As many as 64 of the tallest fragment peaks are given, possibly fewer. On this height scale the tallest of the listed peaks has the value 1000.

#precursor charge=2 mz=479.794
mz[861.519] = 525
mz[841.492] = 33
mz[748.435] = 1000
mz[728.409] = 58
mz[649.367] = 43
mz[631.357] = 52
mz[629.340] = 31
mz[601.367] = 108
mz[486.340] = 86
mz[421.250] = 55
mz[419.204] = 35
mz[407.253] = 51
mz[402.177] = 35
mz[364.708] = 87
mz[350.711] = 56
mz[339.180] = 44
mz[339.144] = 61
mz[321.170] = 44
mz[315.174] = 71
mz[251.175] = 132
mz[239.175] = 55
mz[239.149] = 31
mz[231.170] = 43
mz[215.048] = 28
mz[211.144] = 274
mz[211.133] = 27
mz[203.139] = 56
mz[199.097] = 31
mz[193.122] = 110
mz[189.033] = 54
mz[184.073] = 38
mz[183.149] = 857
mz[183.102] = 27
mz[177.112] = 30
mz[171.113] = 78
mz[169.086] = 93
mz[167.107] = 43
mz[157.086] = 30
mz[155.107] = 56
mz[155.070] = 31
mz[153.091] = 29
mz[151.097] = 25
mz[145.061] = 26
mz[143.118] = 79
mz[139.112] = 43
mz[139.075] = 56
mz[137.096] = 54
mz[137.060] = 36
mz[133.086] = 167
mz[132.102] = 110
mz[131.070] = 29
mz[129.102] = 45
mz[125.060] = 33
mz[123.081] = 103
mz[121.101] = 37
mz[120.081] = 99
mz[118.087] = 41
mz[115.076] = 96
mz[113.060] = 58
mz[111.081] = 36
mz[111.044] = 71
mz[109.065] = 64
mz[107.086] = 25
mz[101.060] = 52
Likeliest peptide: PLFDRVLV
Estimated confidence: firm, 99%
Calculated monoisotopic mass: 957.5648 Da
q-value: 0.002
Neutral mass: 957.573 Da
Fragment assignments:
y1 118.09
Imm-F 120.08
a2 183.15
b2 211.14
y2 231.17
b5(2+) 315.17
b6(2+) 364.71
int FDR 419.20
b7(2+) 421.25
y4 486.34
y5 601.37
b5 629.34
b6 728.41
y6 748.44
b7 841.49
y7 861.52

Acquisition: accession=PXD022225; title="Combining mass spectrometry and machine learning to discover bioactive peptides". Organism: Mus musculus. Peptidome map of seven metabolically active mouse tissues (liver, muscle, ileum, brain, pancreas, epididymal and subcutaneous fat) from four diabetes-research mouse groups: leptin receptor-deficient db/db versus db/+ on C57BL/KS, and C57BL/6J on low-fat versus high-fat diet, with 12 animals per group. The data were used to train a machine learning model that ranks candidate bioactive peptides, some of which were then tested for function. Sample conditions: material: brain; strain: C57BL/KS; genotype: Lepr db/+; health: lean control; time: age 15 weeks. Data were acquired on peptides that had not been treated with a protease. Fragmented using HCD.